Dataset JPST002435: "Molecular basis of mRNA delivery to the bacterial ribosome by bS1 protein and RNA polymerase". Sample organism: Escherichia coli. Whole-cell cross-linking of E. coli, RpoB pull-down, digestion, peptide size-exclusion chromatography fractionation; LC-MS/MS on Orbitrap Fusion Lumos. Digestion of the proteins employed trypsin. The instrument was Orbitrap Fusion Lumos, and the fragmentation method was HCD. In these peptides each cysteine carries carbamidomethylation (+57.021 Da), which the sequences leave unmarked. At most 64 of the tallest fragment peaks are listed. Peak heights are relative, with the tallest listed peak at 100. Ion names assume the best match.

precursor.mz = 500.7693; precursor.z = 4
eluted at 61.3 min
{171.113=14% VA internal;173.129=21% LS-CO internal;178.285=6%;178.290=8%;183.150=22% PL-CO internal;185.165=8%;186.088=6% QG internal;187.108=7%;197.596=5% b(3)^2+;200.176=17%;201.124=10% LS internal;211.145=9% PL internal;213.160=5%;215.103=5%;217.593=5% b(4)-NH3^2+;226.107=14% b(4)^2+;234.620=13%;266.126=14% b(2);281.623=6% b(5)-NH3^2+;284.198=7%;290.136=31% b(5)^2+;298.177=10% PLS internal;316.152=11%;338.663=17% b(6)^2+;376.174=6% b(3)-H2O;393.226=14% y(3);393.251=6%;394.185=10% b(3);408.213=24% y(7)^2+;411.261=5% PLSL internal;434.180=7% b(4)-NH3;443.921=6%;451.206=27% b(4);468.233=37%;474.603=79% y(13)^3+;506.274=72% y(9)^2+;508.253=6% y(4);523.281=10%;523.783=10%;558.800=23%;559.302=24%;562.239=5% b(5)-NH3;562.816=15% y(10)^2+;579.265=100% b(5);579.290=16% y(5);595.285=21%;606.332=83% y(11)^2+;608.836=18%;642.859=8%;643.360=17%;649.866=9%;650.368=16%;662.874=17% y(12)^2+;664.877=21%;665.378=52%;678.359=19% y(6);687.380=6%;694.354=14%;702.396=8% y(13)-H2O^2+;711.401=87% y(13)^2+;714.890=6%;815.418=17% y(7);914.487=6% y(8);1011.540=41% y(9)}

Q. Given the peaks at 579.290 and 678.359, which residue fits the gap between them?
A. Observed 99.069, residue mass 99.068, matched to valine (V).

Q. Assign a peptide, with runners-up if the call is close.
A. HQQGQPLSLPVHVADAFR (0.99)

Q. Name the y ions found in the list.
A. y3, y4, y5, y6, y7, y8, y9, y10, y11, y12 and y13.

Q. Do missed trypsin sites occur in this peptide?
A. Missed cleavages: none.

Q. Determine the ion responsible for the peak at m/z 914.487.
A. The peak at m/z 914.487 is assigned to y(8), which represents the last 8 residues (VHVADAFR), charge 1+.